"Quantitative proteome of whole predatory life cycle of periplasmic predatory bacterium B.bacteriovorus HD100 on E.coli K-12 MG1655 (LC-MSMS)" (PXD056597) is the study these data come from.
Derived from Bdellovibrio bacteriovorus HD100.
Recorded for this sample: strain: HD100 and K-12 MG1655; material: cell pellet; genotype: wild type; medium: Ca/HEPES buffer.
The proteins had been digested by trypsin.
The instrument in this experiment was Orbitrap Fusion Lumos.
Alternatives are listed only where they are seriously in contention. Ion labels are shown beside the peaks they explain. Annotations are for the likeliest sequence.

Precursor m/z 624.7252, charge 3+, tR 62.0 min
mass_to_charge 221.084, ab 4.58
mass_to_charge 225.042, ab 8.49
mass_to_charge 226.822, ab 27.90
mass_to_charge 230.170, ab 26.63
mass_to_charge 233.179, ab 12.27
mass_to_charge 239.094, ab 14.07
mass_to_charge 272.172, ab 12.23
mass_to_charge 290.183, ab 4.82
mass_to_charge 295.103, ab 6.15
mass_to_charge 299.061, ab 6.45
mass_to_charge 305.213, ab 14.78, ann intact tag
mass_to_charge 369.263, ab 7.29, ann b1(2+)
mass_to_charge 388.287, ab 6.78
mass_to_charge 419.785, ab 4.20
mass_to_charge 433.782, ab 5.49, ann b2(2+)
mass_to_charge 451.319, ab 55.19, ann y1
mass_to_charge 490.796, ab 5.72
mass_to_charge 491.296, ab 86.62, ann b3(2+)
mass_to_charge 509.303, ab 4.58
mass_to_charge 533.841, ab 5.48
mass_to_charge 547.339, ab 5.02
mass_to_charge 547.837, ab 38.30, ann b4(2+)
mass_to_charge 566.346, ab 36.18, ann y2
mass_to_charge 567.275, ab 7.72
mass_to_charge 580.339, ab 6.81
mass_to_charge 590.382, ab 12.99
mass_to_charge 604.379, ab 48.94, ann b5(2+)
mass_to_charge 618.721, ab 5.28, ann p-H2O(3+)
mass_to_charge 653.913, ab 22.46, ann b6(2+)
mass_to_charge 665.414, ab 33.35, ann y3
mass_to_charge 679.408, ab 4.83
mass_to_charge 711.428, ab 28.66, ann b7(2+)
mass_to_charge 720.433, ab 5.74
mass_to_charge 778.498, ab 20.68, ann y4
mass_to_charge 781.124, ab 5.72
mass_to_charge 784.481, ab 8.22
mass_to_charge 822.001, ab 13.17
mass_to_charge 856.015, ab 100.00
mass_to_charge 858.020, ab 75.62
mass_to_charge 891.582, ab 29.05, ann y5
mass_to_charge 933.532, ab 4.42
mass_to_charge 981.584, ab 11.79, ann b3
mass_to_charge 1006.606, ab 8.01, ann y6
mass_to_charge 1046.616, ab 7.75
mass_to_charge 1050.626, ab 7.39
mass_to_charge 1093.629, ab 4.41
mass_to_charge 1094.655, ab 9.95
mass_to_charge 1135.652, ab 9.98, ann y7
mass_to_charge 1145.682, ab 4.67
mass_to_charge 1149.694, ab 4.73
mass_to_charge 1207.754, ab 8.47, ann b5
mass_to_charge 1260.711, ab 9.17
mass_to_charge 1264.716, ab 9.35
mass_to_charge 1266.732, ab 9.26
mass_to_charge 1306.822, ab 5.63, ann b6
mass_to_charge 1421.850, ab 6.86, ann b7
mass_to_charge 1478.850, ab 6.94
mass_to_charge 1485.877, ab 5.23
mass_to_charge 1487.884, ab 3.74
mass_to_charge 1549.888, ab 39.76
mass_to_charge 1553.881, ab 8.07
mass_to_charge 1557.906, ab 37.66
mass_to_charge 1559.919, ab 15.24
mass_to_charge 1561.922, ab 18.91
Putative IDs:
1) [TMTpro]-K[TMTpro]EDLLVDK[TMTpro], high
Mods: a TMTpro tag on the N-terminus, a TMTpro tag on K1 and a TMTpro tag on K8
Formula: C66[13C]21H149N13[15N]6O24
Theoretical neutral mass: 1871.1549 Da
Explained intensity: 44%
Bond coverage: 7 of 7
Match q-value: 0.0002
Neutral mass: 1871.154 Da